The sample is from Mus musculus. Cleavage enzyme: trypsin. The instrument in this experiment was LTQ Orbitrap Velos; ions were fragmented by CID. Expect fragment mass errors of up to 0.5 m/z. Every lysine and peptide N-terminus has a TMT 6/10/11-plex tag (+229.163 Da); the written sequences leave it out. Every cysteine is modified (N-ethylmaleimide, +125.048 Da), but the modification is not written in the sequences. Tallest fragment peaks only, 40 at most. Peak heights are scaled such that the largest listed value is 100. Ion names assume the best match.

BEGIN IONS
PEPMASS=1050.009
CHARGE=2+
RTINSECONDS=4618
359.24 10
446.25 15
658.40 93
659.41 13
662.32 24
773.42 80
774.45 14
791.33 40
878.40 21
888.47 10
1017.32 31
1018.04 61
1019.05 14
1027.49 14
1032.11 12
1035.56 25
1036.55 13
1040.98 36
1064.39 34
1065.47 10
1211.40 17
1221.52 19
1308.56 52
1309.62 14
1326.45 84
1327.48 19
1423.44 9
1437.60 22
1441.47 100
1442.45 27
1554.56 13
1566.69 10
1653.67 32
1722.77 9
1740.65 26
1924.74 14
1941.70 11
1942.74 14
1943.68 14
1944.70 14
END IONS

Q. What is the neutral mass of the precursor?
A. 2098.003 Da, calculated as (m/z − 1.00728) × 2.

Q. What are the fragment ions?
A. y6 658.40, y7 773.42, y8 888.47, y9 1035.56, y11 1221.52, y12 1308.56, y13 1437.60, y14 1566.69, y15 1653.67, b4 662.32, b5 791.33, b6 878.40, b8 1064.39, b9 1211.40, b10 1326.45, b11 1441.47, b12 1554.56, b16 1924.74, b11-18 1423.44, y3 or b1 359.24, y4 or b2 446.25, b14-18 or y16-18 1722.77, b14 or y16 1740.65, parent-18^2 1040.98, y6 13C 659.41, y7 13C 774.45, y9 13C 1036.55, b8 13C 1065.47, y12 13C 1309.62, b10 13C 1327.48, b11 13C 1442.45

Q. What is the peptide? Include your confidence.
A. ESSEESGEFDDLVSALR (99%)

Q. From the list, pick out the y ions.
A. y6, y7, y8, y9, y11, y12, y13, y14 and y15.

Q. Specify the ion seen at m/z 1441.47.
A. m/z 1441.47 is identified as b11, representing the first 11 residues (ESSEESGEFDD), charge 1+.

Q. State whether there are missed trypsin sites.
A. None present.